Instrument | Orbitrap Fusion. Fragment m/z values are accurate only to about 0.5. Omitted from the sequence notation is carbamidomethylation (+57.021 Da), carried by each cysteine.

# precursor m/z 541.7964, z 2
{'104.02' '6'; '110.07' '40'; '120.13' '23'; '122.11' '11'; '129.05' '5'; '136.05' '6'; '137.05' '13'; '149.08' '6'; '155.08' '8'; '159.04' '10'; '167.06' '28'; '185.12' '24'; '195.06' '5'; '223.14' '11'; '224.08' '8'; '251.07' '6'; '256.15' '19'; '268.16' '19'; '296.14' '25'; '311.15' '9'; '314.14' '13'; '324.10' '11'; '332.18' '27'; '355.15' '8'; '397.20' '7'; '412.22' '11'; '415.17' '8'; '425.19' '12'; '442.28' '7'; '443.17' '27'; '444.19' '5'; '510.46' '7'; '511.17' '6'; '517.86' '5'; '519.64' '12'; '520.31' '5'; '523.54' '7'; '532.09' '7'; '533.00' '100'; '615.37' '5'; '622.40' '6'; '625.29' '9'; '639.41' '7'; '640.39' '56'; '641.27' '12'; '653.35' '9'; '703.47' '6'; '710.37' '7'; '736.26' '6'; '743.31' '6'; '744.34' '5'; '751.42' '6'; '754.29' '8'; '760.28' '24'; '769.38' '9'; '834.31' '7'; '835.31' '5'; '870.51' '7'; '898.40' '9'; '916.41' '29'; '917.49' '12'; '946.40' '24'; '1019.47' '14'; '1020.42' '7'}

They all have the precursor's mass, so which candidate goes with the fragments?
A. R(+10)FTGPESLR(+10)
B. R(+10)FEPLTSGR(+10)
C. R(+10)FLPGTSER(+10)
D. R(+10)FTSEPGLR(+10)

Answer: B (R(+10)FEPLTSGR(+10)).

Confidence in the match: very strong
Explained peaks:
  120.13 F immonium
  167.06 y1-H2O
  185.12 y1
  296.14 b2-H2O
  311.15 y3-H2O
  314.14 b2
  412.22 y4-H2O
  415.17 a3
  425.19 b3-H2O
  443.17 b3
  444.19 b3 iso1
  533.00 precursor-H2O^2
  622.40 y6-H2O
  625.29 a5
  640.39 y6
  641.27 y6 iso1
  653.35 b5
  751.42 y7-H2O
  754.29 b6
  769.38 y7
  870.51 a8
  898.40 b8
  916.41 y8
  917.49 y8 iso1